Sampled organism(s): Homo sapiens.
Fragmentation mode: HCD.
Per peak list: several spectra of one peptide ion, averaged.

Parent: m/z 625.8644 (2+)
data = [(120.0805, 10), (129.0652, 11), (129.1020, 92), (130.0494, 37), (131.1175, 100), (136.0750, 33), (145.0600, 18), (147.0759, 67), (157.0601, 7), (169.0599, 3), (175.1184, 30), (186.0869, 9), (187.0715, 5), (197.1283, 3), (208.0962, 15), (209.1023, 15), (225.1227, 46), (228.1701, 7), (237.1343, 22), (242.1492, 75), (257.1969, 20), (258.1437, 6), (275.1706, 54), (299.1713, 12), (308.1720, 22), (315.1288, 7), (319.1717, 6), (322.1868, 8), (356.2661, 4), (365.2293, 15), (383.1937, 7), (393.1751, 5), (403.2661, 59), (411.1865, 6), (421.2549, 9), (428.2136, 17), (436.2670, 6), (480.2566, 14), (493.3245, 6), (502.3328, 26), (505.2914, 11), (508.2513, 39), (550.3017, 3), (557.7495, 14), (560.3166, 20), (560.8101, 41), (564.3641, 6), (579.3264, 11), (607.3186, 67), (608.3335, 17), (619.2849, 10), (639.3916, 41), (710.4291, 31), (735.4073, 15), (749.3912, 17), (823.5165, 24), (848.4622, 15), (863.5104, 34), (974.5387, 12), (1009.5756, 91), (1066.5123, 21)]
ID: LQGEIAHVKKQ
Certainty: firm, 99%
Close rivals: n/a
PTMs: none; Chemical formula: C55H95N17O16; Taxon: Homo sapiens; Stretches of unproven order: L1-Q2
Labelled peaks:
y(1)-H2O	129.0652
y(1)-NH3	130.0494
y(1)	147.0759
internal-GE-H2O	169.0599
internal-QG	186.0869
internal-GE	187.0715
internal-AH	209.1023
b(2)-NH3	225.1227
internal-VK	228.1701
internal-HV	237.1343
b(2)	242.1492
internal-KK	257.1969
y(2)-NH3	258.1437
y(2)	275.1706
b(3)	299.1713
internal-AHV	308.1720
internal-QGE	315.1288
internal-IAH	322.1868
internal-VKK	356.2661
internal-HVK	365.2293
y(3)	403.2661
b(4)-NH3	411.1865
internal-IAHV	421.2549
b(4)	428.2136
internal-AHVK	436.2670
internal-HVKK	493.3245
y(4)	502.3328
y(9)^2+	505.2914
y(10)-H2O^2+	560.3166
y(10)-NH3^2+	560.8101
y(5)	639.3916
y(6)	710.4291
b(7)	749.3912
y(7)	823.5165
b(8)	848.4622
y(9)	1009.5756